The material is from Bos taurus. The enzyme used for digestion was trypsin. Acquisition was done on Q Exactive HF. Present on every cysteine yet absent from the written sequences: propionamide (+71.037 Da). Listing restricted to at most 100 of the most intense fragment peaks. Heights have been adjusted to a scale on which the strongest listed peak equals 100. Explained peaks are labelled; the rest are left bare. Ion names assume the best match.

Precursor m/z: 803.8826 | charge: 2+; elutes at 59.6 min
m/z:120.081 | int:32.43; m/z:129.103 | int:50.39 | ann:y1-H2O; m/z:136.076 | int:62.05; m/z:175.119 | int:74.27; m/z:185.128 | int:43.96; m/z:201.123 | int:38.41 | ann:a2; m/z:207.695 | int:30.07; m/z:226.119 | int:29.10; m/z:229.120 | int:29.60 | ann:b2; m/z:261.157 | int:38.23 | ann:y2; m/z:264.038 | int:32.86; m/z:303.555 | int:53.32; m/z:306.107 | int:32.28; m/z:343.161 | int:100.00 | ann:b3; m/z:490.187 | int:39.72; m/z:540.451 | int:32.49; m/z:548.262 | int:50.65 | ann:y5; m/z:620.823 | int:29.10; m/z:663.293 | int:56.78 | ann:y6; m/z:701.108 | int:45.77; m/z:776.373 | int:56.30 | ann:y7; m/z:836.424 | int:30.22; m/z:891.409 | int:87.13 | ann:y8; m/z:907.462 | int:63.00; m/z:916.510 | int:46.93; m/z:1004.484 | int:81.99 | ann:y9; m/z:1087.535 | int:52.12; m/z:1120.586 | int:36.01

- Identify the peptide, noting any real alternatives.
  LDNLM[Oxidation]LDLDGTENK, 99%

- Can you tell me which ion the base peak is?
  Identity of m/z 343.161: b3 - the first 3 residues (LDN), charge 1+.

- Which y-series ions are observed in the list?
  y2, y5, y6, y7, y8 and y9.